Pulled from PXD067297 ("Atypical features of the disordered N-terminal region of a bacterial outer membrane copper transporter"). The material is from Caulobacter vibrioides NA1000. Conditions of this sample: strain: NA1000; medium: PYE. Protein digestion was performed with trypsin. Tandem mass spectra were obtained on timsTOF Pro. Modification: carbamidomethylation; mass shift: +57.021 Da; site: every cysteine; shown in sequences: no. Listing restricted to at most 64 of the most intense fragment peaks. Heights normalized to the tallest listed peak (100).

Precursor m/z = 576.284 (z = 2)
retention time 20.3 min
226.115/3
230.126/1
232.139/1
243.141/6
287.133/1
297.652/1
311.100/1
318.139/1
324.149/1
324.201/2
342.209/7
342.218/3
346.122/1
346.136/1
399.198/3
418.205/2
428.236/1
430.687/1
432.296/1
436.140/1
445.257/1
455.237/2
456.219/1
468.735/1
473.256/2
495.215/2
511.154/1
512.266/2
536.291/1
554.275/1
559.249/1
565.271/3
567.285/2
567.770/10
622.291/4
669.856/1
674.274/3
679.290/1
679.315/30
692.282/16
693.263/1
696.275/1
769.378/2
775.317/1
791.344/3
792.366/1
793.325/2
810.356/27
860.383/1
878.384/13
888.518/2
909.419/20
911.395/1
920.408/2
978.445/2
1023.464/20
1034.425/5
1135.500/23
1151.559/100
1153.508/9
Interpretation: KNVMGGFNER (secure)
Calculated mass: 1150.5553 Da
Intensity explained: 67%
Bonds covered: 7 of 9
Protein: TonB-dependent receptor (CCNA_02048, A0A0H3C9P0)
Protein positions: 226-235
Organism: Caulobacter vibrioides
Order taken from the database: N8-R10
Assignments:
418.205	y3+ +NER
565.271	y4+ +F
622.291	y5+ +G
679.315	y6+ +G
810.356	y7+ +M
909.419	y8+ +V
1023.464	y9+ +N
243.141	b2+ +KN
342.209	b3+ +V
473.256	b4+ +M
287.133	y2-NH3+
793.325	y7-NH3+
226.115	b2-NH3+
324.201	b3-H2O+
455.237	b4-H2O+
456.219	b4-NH3+
512.266	b5-H2O+
445.257	a4+
567.285	parent-H2O++
567.770	parent-NH3++
1151.559	parent+